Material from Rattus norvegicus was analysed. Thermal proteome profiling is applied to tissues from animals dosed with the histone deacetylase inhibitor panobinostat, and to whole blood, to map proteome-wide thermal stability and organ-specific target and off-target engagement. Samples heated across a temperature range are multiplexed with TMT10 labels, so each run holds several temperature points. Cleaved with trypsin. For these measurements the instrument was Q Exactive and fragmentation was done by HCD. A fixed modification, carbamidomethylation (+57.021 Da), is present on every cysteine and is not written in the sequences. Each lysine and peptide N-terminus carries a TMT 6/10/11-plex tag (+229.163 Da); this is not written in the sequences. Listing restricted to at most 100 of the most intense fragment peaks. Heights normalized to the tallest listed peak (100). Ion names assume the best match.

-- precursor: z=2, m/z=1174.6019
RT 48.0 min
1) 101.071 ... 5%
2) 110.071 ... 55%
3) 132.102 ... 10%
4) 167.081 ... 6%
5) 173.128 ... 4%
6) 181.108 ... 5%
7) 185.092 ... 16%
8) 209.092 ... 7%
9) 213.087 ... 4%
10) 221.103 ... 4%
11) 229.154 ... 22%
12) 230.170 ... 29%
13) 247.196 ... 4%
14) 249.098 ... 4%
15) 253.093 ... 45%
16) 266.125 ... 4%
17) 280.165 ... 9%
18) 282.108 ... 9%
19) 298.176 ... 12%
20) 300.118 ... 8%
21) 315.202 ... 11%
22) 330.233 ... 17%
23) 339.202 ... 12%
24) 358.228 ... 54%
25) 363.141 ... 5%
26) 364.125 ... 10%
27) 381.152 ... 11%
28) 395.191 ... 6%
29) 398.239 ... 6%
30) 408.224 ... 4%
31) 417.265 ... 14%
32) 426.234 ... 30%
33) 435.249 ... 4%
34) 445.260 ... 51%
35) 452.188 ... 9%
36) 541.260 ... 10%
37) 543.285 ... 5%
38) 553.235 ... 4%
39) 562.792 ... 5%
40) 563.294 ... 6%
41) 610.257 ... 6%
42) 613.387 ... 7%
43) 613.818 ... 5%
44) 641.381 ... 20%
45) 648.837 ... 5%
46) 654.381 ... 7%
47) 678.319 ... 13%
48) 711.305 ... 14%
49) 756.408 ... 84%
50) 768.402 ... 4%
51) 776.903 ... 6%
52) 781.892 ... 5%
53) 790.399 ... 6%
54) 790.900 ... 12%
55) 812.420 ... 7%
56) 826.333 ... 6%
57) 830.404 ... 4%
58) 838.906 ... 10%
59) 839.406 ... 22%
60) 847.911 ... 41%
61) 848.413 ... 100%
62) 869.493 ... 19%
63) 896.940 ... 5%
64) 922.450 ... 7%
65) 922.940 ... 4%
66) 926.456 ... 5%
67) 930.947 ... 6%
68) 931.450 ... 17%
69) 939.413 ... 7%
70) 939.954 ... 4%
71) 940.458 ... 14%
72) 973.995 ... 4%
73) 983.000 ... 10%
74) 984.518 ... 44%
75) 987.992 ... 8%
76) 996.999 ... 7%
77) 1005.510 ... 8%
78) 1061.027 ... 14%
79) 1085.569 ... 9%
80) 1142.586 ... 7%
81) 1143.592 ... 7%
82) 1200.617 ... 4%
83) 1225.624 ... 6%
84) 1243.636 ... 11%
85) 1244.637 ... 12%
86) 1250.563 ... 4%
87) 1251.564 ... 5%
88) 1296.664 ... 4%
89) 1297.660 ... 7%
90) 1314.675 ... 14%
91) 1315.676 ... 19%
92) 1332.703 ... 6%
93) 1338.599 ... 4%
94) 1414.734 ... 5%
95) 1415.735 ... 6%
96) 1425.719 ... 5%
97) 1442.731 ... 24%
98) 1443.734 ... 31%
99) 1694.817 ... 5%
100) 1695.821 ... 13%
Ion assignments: 101.07 -> imm Q, 110.07 -> imm H, 132.10 -> y1, 167.08 -> SP-18 internal, 185.09 -> SP internal, 213.09 -> DP internal, 229.15 -> y2, 230.17 -> tag ion, 253.09 -> HD internal, 266.13 -> QH internal, 280.17 -> PSL-18 internal, 282.11 -> DPS-18 internal, 298.18 -> PSL internal, 300.12 -> DPS internal, 330.23 -> a1, 339.20 -> y3-18, 358.23 -> b1, 381.15 -> QHD internal, 417.27 -> a2, 426.23 -> PSLQ internal, 445.26 -> b2, 452.19 -> AQHD internal, 613.39 -> a4, 641.38 -> b4, 654.38 -> y6, 756.41 -> b5, 781.89 -> b13-17(2+), 790.40 -> b13(2+), 838.91 -> b14-18(2+), 839.41 -> b14-17(2+), 847.91 -> b14(2+), 869.49 -> b6, 930.95 -> b16-18(2+), 931.45 -> b16-17(2+), 939.95 -> b16(2+), 984.52 -> b7, 987.99 -> b17-17(2+), 1085.57 -> b8, 1142.59 -> b9, 1143.59 -> b9 13C, 1225.62 -> b10-18, 1243.64 -> b10, 1244.64 -> b10 13C, 1296.66 -> b11-18, 1314.68 -> b11, 1315.68 -> b11 13C, 1414.73 -> a12, 1415.74 -> a12 13C, 1442.73 -> b12, 1443.73 -> b12 13C, 1694.82 -> b14
Proposed peptide: QSPVDIDTGTAQHDPSLQPL
Chance of being right: 0.99
Close rivals: n/a
Share of listed intensity explained: 68% | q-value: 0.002 | From protein: Carbonic anhydrase 2 (Ca2, P27139) | Taxon: Rattus norvegicus | Residues the ladder does not order: P3-V4, P15-S16, L17-Q18